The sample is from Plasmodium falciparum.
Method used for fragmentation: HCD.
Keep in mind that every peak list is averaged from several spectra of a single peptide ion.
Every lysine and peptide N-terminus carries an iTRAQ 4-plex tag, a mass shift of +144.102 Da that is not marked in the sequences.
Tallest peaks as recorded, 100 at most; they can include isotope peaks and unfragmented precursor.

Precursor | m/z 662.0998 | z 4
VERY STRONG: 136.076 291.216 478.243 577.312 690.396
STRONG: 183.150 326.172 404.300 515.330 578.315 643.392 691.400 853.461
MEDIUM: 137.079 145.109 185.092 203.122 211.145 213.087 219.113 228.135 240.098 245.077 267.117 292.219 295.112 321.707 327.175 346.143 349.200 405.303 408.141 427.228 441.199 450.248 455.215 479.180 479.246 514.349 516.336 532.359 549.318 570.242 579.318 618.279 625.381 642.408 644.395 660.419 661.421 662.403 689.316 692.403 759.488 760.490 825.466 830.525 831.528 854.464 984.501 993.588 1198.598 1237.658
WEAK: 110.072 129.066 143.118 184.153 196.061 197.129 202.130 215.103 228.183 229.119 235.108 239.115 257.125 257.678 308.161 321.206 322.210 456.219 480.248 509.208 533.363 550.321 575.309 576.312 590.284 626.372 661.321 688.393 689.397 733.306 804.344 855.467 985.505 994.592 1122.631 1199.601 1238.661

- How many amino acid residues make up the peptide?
  Its length is 20 residues.

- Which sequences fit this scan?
  GFEVIYMVDPIDEYAVQQLK
Match confidence: 99%
Alternatives: none close

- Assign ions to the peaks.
  y1 +K at 291.216, y2 +L at 404.300, y3 +Q at 532.359, y4 +Q at 660.419, y5 +V at 759.488, y6 +A at 830.525, y7 +Y at 993.588, y8 +E at 1122.631, y9 +D at 1237.658, b1 +G at 202.130, b2 +F at 349.200, b3 +E at 478.243, b4 +V at 577.312, b5 +I at 690.396, b6 +Y at 853.461, b7 +M at 984.501, b9 +VD at 1198.598, y3-H2O at 514.349, y3-NH3 at 515.330, y4-H2O at 642.408, y4-NH3 at 643.392, a2 at 321.206, a3 at 450.248, a4 at 549.318, a5 at 662.403, a6 at 825.466, int PI-CO at 183.150, int DP-CO at 185.092, int PI at 211.145, int DP at 213.087, int VD at 215.103, int VQ at 228.135, int EV at 229.119, int YA at 235.108, int DE at 245.077, int QQ at 257.125, int YM-CO at 267.117, int YM at 295.112, int DPI at 326.172, int MVD at 346.143, int DEY at 408.141, int AVQQ at 427.228, int DPID at 441.199, int PIDE at 455.215, int DEYA at 479.180, int YMVD at 509.208, int PIDEY at 618.279, int PIDEYA at 689.316, immonium Y at 136.076, intact tag at 145.109, immonium Y M+1 at 137.079, int PI-CO M+1 at 184.153, y1 M+1 at 292.219, int DPI M+1 at 327.175, y2 M+1 at 405.303, int PIDE M+1 at 456.219, b3 M+1 at 479.246, b3 M+2 at 480.248, y3-NH3 M+1 at 516.336, y3 M+1 at 533.363, a4 M+1 at 550.321, b4 M+1 at 578.315, b4 M+2 at 579.318, y4-NH3 M+1 at 644.395, y4 M+1 at 661.421, b5 M+1 at 691.400, b5 M+2 at 692.403, y5 M+1 at 760.490, y6 M+1 at 831.528, b6 M+1 at 854.464, b6 M+2 at 855.467, b7 M+1 at 985.505, y7 M+1 at 994.592, b9 M+1 at 1199.601, y9 M+1 at 1238.661

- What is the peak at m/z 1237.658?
  The peak at m/z 1237.658 comes from y9, that is, the last 9 residues (DEYAVQQLK), charge 1+.

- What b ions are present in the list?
  b1, b2, b3, b4, b5, b6, b7 and b9.

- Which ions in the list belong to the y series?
  y1, y2, y3, y4, y5, y6, y7, y8 and y9.